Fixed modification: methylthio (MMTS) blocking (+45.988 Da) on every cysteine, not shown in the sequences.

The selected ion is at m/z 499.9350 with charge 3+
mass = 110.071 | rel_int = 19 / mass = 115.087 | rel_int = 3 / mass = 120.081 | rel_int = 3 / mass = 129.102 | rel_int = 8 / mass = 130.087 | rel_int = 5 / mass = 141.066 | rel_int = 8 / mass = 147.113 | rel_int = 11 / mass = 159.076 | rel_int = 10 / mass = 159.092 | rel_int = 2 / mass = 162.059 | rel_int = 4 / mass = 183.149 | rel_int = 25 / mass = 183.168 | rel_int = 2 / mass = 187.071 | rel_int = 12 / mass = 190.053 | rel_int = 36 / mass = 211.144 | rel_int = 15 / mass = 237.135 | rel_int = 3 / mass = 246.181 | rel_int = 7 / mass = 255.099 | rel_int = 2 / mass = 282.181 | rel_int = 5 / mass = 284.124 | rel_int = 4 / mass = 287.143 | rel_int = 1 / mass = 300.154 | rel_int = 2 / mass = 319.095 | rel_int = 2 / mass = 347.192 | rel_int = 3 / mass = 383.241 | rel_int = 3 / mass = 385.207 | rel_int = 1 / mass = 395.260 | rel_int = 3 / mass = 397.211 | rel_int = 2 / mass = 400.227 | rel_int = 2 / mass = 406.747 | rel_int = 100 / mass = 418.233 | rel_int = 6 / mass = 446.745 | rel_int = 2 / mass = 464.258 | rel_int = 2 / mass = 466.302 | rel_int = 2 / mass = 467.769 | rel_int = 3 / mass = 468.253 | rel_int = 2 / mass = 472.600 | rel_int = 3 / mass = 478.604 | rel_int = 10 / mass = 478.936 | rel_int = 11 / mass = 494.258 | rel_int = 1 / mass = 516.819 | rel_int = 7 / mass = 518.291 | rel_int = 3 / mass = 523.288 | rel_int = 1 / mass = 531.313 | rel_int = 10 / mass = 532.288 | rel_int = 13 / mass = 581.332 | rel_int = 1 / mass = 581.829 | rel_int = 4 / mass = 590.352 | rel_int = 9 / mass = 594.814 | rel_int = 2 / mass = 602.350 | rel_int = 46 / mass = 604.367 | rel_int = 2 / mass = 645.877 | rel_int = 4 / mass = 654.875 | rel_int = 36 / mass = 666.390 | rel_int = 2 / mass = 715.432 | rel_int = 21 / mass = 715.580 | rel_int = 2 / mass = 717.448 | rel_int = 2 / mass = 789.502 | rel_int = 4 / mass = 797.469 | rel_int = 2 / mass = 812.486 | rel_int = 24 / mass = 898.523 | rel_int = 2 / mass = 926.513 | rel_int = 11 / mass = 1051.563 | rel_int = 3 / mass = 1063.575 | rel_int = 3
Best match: [Acetyl]-M[Oxidation]EFSRPPLVHVK - 99%
Modifications: acetylation on the N-terminus and oxidation on M1
Chemical formula: C68H108N18O18S
Monoisotopic mass: 1496.7810 Da
Mass error: +1.5 ppm
Matched intensity: 33%
Cleavages seen: 7 of 11
From protein: Sulfotransferase 1A1 (Sult1a1, P17988)
Position in protein: 1-12
Species: Rattus norvegicus
Measured neutral mass: 1496.783 Da
Fragment matches:
ion	m/z
y1+	147.11
y2+	246.18
y3+	383.24
y7+	789.50
y9++	516.82
y10++	590.35
y11++	654.88
b1+	190.05
b2+	319.10
y1-H2O+	129.10
y1-NH3+	130.09
y11-H2O++	645.88
b2-CH4SO+	255.10
b9-CH4SO+	1051.56
a1+	162.06
parent-CH4SO+++	478.60
parent-NH3+++	494.26
imm. H	110.07
imm. F	120.08
parent-CH4SO+++ isotope	478.94
Likely co-fragmented peptide: ADPLALAAEK (2+, m/z 499.78): b2+ 187.07, b3+ 284.12, y3+ 347.19, b4+ 397.21, y4+ 418.23, y5+ 531.31, b6+ 581.33, y6+ 602.35, y7+ 715.43, y8+ 812.49

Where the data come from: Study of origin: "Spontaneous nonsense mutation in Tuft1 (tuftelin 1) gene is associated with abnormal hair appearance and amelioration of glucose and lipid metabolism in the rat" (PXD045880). Biological source: Rattus norvegicus. The sample: strain: BXH6 recombinant inbred; material: liver; genotype: Tuft1 nonsense mutant. Peptides were generated by digestion with trypsin. Spectra from Orbitrap Exploris 480, fragmentation method HCD.